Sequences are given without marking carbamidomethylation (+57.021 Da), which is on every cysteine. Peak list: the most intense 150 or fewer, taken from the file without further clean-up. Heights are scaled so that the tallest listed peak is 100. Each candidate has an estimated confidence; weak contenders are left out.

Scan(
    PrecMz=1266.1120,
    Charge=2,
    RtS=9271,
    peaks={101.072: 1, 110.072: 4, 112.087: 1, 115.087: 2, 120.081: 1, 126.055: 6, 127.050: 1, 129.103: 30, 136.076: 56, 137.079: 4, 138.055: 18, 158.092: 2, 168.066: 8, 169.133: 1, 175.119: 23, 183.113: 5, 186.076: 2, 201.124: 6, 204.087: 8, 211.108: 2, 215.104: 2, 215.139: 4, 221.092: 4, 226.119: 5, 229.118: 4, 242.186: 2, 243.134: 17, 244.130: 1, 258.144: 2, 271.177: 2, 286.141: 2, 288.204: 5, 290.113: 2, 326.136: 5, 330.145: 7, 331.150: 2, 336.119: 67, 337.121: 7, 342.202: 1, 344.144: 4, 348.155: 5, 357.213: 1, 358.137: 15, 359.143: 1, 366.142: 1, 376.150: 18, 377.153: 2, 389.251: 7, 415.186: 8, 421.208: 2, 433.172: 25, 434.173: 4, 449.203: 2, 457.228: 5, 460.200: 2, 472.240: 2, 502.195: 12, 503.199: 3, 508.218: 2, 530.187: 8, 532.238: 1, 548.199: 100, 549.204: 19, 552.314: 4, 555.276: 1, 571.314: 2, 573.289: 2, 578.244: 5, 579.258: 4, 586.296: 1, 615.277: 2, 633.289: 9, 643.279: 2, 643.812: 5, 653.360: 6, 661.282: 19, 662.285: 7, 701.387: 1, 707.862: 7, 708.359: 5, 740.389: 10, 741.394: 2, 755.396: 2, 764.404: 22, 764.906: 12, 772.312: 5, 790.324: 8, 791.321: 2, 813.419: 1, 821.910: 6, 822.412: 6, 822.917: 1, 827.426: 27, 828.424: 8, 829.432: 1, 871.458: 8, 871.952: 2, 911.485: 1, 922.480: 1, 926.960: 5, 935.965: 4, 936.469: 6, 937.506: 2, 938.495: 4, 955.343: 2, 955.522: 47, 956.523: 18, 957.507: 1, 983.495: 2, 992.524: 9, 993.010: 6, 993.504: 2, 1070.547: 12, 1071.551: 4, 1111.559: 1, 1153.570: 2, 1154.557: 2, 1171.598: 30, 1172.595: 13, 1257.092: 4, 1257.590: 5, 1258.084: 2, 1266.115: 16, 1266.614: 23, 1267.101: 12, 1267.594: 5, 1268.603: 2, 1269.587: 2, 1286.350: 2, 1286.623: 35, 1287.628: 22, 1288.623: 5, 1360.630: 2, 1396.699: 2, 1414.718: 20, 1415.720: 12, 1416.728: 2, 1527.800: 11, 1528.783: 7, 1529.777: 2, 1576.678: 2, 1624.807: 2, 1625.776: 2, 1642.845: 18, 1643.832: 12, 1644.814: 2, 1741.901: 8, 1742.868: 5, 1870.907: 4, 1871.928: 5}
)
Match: [-17.0265]-QTYGDIEVDLKDTDKSSTYTLR (0.99)
Modifications: cyclisation to pyroglutamate on the N-terminus
Mass error: +0.8 ppm
Matched intensity: 81%
Cleavages seen: 19 of 21
Protein match: Receptor-type tyrosine-protein phosphatase C (PTPRC, P08575)
Residues: 1081-1102
Protein's organism: Homo sapiens
Measured neutral mass: 2530.209 Da
Order taken from the database: Q1-Y3
Peak assignments: 101.072 -> imm. Q; 112.087 -> imm. R-17; 136.076 -> imm. Y; 137.079 -> imm. Y isotope; 158.092 -> y1-17; 175.119 -> y1; 201.124 -> DI-28 internal; 215.104 -> VD internal; 215.139 -> TL internal; 221.092 -> YG internal; 229.118 -> DI internal; 242.186 -> LK internal; 243.134 -> IE internal; 244.130 -> KD internal; 271.177 -> y2-17; 286.141 -> GDI internal; 288.204 -> y2; 326.136 -> EVD-18 internal; 336.119 -> YGD internal; 337.121 -> YGD internal isotope; 342.202 -> IEV internal; 344.144 -> EVD internal; 348.155 -> a3; 357.213 -> DLK internal; 358.137 -> b3-18; 359.143 -> b3-18 isotope; 376.150 -> b3; 377.153 -> b3 isotope; 389.251 -> y3; 415.186 -> GDIE internal; 433.172 -> b4; 434.173 -> b4 isotope; 449.203 -> YGDI internal; 457.228 -> DIEV internal; 460.200 -> KDTD internal; 472.240 -> DLKD internal; 530.187 -> b5-18; 548.199 -> b5; 549.204 -> b5 isotope; 552.314 -> y4; 633.289 -> a6; 643.279 -> b6-18; 643.812 -> y11^2+; 653.360 -> y5; 661.282 -> b6; 662.285 -> b6 isotope; 707.862 -> y12^2+; 708.359 -> y12^2+ isotope; 740.389 -> y6; 741.394 -> y6 isotope; 755.396 -> y13-18^2+; 764.404 -> y13^2+; 764.906 -> y13^2+ isotope; 772.312 -> b7-18; 790.324 -> b7; 791.321 -> b7 isotope; 821.910 -> y14^2+; 822.412 -> y14^2+ isotope; 822.917 -> y14^2+ 2nd isotope; 827.426 -> y7; 828.424 -> y7 isotope; 829.432 -> y7 2nd isotope; 871.458 -> y15^2+; 871.952 -> y15^2+ isotope; 926.960 -> y16-18^2+; 935.965 -> y16^2+; 936.469 -> y16^2+ isotope; 937.506 -> y8-18; 938.495 -> y8-17; 955.522 -> y8; 956.523 -> y8 isotope; 992.524 -> y17^2+; 1070.547 -> y9; 1071.551 -> y9 isotope; 1153.570 -> y10-18; 1154.557 -> y10-17; 1171.598 -> y10; 1172.595 -> y10 isotope; 1257.092 -> parent-18^2+; 1257.590 -> parent-18^2+ isotope; 1258.084 -> parent-18^2+ 2nd isotope; 1266.115 -> parent^2+; 1266.614 -> parent^2+ isotope; 1269.587 -> y11-17; 1286.623 -> y11; 1287.628 -> y11 isotope; 1288.623 -> y11 2nd isotope; 1360.630 -> b12; 1396.699 -> y12-18; 1414.718 -> y12; 1415.720 -> y12 isotope; 1416.728 -> y12 2nd isotope; 1527.800 -> y13; 1624.807 -> y14-18; 1642.845 -> y14; 1741.901 -> y15

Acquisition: The sample under study is from Homo sapiens. Sample conditions: material: peripheral blood mononuclear cells; treatment: untreated control; extract: cytoplasmic proteins; method: LC-MS/MS, Q Exactive. enzyme=trypsin. Peptide fragmentation: HCD.